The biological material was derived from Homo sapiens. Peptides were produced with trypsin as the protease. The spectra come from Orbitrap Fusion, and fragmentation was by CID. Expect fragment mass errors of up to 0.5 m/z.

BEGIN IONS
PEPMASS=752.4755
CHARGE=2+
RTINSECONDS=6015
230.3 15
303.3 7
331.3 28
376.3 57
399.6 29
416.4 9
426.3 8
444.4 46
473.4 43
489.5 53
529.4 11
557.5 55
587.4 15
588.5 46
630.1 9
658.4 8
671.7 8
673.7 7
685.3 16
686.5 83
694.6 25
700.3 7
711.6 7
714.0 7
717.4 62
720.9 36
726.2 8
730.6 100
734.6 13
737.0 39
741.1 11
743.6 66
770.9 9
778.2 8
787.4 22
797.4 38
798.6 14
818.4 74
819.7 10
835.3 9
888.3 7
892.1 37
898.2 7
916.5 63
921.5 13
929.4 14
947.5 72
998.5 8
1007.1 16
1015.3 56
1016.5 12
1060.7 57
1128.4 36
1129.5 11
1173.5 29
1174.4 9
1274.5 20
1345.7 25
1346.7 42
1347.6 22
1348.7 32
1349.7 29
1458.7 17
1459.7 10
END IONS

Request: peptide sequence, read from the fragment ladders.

The precursor sits at m/z 752.4755 with charge 2+, so the neutral mass is 1502.936 Da.

y ladder from the C-terminus, baseline water + proton = 19.018:
y1 376.3: +357.3 = K(+229.16)
y2 489.5: +113.2 = L/I
y3 588.5: +99.0 = V
y4 717.4: +128.9 = E
y5 818.4: +101.0 = T
y6 947.5: +129.1 = E
y7 1060.7: +113.2 = L/I
MH+ - last y ion: 443.2 = a gap, perhaps D + V, or L/I + T, after taking off the terminal +229.16

b-ion ladder, read starting at the N-terminus, from a single proton (1.007):
b1 331.3: +330.3 = T with the terminal +229.16
b2 444.4: +113.1 = L/I
b3 557.5: +113.1 = L/I
b4 686.5: +129.0 = E
b5 787.4: +100.9 = T
b6 916.5: +129.1 = E
Gap between the last b ion and the whole peptide (MH+, less water): 569.4 = a gap of unknown composition

It matches (tmt)-TLLETEVIK(tmt), which is 1502.933 Da by calculation. The mass differences alone cannot distinguish L from I.

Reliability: very strong, 99%
Marked peaks: [(686.5, "b4"), (818.4, "y5"), (947.5, "y6"), (743.6, "precursor-H2O 2+"), (916.5, "b6"), (717.4, "y4"), (1060.7, "y7"), (376.3, "y1"), (557.5, "b3"), (489.5, "y2"), (588.5, "y3"), (444.4, "b2"), (331.3, "b1"), (787.4, "b5"), (587.4, "y8 2+"), (529.4, "a3"), (416.4, "a2"), (658.4, "a4"), (426.3, "b2-H2O"), (700.3, "y4-NH3"), (303.3, "a1")]